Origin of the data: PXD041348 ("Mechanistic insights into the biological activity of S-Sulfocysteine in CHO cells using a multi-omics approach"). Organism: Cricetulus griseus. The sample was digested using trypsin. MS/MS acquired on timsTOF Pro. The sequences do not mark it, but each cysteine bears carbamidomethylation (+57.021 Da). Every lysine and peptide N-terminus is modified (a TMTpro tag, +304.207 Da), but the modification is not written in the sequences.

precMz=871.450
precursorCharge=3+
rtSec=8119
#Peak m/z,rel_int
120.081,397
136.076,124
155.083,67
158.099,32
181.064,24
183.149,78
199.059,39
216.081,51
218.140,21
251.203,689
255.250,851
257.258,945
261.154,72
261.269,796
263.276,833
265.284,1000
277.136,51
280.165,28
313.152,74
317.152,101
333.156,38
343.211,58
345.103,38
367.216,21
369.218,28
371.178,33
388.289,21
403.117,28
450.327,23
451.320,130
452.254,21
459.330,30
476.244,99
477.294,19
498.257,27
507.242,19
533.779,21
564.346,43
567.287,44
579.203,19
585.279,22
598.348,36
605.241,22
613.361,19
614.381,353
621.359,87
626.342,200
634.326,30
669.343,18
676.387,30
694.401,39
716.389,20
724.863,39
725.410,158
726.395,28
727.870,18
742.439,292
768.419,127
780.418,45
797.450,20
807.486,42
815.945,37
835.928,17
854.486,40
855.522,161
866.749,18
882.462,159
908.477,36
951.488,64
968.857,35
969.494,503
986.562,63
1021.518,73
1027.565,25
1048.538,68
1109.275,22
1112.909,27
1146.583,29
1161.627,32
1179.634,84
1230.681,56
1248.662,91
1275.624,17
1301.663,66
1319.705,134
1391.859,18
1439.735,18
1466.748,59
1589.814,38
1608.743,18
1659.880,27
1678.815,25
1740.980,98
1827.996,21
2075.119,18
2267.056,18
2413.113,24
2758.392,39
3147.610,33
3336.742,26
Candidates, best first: {"TASGFNSPLSAECMLQYK": "99%"}
Mods: only the fixed ones
Chemical formula: C102[13C]14H184N24[15N]4O35S2
Calculated mass: 2611.3271 Da
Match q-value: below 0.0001
Measured neutral mass: 2611.328 Da
Residues whose order the peaks leave open: T1-A2, S3-G4, P8-L9, S10-A11
Peak labels: Imm-F = 120.081, Imm-Y = 136.076, y1 = 451.320, b2 = 477.294, internal-PLSAE = 498.257, y2 = 614.381, b4 = 621.359, y3-17 = 725.410, y3 = 742.439, b5 = 768.419, y4 = 855.522, b6 = 882.462, b7-18 = 951.488, b7 = 969.494, y5 = 986.562, b8-18 = 1048.538, y6 = 1146.583, b9-18 = 1161.627, b9 = 1179.634, b10-18 = 1248.662, y7 = 1275.624, b11-18 = 1319.705, b12 = 1466.748, b13-18 = 1608.743